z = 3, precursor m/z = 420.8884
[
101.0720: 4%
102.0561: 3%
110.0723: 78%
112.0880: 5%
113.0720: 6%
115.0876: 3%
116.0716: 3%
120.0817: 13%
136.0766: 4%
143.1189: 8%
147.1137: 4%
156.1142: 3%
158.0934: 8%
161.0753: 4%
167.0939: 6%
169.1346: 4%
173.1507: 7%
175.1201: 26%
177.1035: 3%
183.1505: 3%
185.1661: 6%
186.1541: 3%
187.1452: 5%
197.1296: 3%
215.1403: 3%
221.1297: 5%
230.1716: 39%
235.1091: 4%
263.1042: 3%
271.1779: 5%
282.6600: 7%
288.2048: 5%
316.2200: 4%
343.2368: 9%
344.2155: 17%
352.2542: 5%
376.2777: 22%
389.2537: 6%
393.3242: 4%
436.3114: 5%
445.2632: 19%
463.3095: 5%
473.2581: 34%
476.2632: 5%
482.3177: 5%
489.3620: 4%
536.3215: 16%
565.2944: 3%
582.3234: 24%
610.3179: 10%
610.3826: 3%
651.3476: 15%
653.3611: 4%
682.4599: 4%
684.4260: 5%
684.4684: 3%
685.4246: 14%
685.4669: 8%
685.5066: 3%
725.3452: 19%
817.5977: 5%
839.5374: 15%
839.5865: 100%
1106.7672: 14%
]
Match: [+229.1629]-NEHDFTLR (confidence 0.99)
Formula: C52[13C]4H86N15[15N]O17; Precursor mass error: -2.2 ppm; Explained intensity: 53%; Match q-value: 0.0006; Protein: Lytic transglycosylase domain-containing protein (H16_A0250, Q0KF19); Protein positions: 465-472; Organism: Cupriavidus necator; Residues whose order the peaks leave open: none
Fragment ions: {"175.1201": "y1", "288.2048": "y2", "389.2537": "y3", "536.3215": "y4", "651.3476": "y5", "344.2155": "b1", "473.2581": "b2", "610.3179": "b3", "725.3452": "b4", "158.0934": "y1-NH3", "271.1779": "y2-NH3", "316.2200": "a1", "445.2632": "a2", "582.3234": "a3", "187.1452": "internal TL-CO", "197.1296": "internal TL-H2O", "215.1403": "internal TL", "235.1091": "internal DF-CO", "263.1042": "internal DF", "102.0561": "immonium E", "110.0723": "immonium H", "112.0880": "immonium R-NH3", "120.0817": "immonium F", "230.1716": "intact tag"}

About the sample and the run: Sample species: Cupriavidus necator H16. Sample details: strain: H16; material: cells. Enzyme: trypsin. MS instrument: Q Exactive. Fragment peaks have been charge-reduced to 1+ wherever their charge could be determined.